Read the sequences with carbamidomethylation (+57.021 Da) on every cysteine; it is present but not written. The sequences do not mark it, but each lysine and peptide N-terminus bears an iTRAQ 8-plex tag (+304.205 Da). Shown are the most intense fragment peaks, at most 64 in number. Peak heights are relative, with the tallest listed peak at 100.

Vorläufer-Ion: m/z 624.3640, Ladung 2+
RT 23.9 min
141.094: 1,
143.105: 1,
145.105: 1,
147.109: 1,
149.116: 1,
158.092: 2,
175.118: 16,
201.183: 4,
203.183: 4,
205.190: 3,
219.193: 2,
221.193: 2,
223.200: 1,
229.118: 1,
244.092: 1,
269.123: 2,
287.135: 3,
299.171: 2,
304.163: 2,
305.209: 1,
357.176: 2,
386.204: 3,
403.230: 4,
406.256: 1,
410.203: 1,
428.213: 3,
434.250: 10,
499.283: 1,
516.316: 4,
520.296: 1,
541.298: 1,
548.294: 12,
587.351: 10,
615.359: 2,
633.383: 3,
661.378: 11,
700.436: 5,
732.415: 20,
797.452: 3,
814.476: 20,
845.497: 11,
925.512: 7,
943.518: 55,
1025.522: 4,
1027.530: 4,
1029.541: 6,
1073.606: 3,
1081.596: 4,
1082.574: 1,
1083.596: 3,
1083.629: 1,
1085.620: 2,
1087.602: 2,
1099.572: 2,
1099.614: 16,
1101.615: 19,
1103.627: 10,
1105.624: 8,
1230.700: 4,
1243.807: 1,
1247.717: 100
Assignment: ENIAIVER
Match confidence: 99%
Modified residues: only the fixed ones | Precursor mass error: -4.3 ppm | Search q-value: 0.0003 | Measured neutral mass: 1246.713 Da | Stretches of unproven order: none
Fragment assignments:
141.094: 1 n/a,
143.105: 1 n/a,
145.105: 1 n/a,
147.109: 1 n/a,
149.116: 1 n/a,
158.092: 2 y1-NH3,
175.118: 16 y1,
201.183: 4 n/a,
203.183: 4 n/a,
205.190: 3 n/a,
219.193: 2 n/a,
221.193: 2 n/a,
223.200: 1 n/a,
229.118: 1 n/a,
244.092: 1 n/a,
269.123: 2 n/a,
287.135: 3 y2-NH3,
299.171: 2 internal-NIA,
304.163: 2 y2,
305.209: 1 intact tag,
357.176: 2 n/a,
386.204: 3 y3-NH3,
403.230: 4 y3,
406.256: 1 a1,
410.203: 1 n/a,
428.213: 3 n/a,
434.250: 10 b1,
499.283: 1 y4-NH3,
516.316: 4 y4,
520.296: 1 a2,
541.298: 1 n/a,
548.294: 12 b2,
587.351: 10 y5,
615.359: 2 prec-H2O²⁺,
633.383: 3 a3,
661.378: 11 b3,
700.436: 5 y6,
732.415: 20 b4,
797.452: 3 y7-NH3,
814.476: 20 y7,
845.497: 11 b5,
925.512: 7 n/a,
943.518: 55 n/a,
1025.522: 4 n/a,
1027.530: 4 n/a,
1029.541: 6 n/a,
1073.606: 3 b7,
1081.596: 4 n/a,
1082.574: 1 n/a,
1083.596: 3 n/a,
1083.629: 1 n/a,
1085.620: 2 n/a,
1087.602: 2 n/a,
1099.572: 2 n/a,
1099.614: 16 n/a,
1101.615: 19 n/a,
1103.627: 10 n/a,
1105.624: 8 n/a,
1230.700: 4 n/a,
1243.807: 1 n/a,
1247.717: 100 prec

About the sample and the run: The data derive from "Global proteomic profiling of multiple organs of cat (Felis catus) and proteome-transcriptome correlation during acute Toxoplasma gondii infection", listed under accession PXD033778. Source species: Felis catus. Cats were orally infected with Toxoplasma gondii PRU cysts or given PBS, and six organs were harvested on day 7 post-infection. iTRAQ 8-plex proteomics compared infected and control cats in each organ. Sample details: time: 7 days post-infection. Cleaved with trypsin. These spectra were measured on TripleTOF 5600.